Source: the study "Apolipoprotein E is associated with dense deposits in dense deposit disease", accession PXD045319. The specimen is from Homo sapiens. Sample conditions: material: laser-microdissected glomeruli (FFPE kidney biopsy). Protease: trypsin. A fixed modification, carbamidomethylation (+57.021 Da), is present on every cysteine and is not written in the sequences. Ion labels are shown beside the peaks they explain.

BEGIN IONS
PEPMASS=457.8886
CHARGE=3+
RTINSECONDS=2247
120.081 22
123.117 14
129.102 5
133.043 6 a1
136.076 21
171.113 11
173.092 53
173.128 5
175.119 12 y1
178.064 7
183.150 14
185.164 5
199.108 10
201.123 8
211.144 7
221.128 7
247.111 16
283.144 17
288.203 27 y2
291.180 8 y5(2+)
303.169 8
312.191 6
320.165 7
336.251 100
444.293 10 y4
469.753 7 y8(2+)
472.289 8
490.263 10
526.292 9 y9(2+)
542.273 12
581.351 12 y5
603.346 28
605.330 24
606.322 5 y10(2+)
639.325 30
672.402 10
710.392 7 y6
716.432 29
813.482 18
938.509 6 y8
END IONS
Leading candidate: CCIDLEHGVLR
Confidence: high
Modifications: only the fixed ones
Elemental formula: C56H94N18O18S2
Error: +0.3 ppm
Bonds covered: 8 of 10
Residues the ladder does not order: D4-L5, G8-V9